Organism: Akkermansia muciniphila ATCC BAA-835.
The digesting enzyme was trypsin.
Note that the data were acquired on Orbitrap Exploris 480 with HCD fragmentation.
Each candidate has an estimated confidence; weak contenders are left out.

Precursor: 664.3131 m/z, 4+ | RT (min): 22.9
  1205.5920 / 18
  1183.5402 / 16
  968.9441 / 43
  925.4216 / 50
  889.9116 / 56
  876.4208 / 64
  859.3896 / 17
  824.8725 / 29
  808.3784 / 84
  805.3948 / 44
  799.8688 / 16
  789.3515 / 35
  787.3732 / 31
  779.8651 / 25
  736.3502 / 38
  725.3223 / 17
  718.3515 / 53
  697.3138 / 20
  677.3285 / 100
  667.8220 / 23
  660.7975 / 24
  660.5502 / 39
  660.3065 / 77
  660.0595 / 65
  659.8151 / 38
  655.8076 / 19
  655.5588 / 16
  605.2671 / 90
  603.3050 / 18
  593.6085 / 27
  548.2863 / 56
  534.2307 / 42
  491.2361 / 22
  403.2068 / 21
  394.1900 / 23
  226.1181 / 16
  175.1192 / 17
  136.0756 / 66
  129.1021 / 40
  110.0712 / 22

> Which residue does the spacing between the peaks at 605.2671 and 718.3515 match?
The two peaks differ by 113.0844; this matches leucine or isoleucine (L/I), residue mass 113.0841.

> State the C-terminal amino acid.
Residue: arginine (R).

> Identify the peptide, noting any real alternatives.
1. RFDDALSAYGSHEGAASNKEEMLR (0.99)

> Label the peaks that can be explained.
y5+ 677.3285, b5+ 605.2671, y15++ 808.3784, y5-NH3+ 660.3065, Y immonium 136.0756, precursor-NH3++++ 660.0595, b8+ 876.4208, y4+ 548.2863, y16++ 889.9116, b6+ 718.3515, y18++ 968.9441, b4+ 534.2307, precursor-H2O++++ 659.8151, y13++ 736.3502, b15++ 789.3515, b7-H2O+ 787.3732, b16++ 824.8725, y16+++ 593.6085, y14++ 779.8651, b12++ 660.7975, y12++ 667.8220, b7-H2O++ 394.1900, y13+++ 491.2361, H immonium 110.0712, y11++ 603.3050, y11+ 1205.5920, b13++ 725.3223, b8-NH3+ 859.3896, y1+ 175.1192, b11+ 1183.5402, y15-NH3++ 799.8688

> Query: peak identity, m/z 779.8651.
m/z 779.8651 = y14++; the last 14 residues (SHEGAASNKEEMLR), charge 2+.